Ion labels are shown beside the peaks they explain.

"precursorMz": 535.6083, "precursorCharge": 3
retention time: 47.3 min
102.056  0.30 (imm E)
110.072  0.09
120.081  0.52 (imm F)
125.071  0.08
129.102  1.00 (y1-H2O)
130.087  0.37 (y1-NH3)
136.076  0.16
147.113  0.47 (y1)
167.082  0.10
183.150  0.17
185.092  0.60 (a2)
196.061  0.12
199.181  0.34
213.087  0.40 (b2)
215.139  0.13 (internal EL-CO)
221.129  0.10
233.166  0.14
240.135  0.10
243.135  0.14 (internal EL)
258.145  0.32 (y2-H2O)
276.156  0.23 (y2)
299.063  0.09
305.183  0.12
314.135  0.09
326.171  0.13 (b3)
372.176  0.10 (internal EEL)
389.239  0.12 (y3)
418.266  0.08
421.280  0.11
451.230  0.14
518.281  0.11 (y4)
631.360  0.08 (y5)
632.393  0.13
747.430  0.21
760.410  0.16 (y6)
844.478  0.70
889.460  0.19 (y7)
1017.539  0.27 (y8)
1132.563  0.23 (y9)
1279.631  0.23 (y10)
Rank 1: DPLFDKEELEIEK (0.99)
Error: +3.1 ppm; Matched intensity: 66%; Observed mass: 1603.803 Da; Order taken from the database: D1-P2

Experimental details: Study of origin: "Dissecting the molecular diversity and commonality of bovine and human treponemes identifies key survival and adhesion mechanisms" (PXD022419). Conditions of this sample: organism: Treponema pedis; material: cell pellet. Digestion enzyme: trypsin. Acquisition instrument: Q Exactive.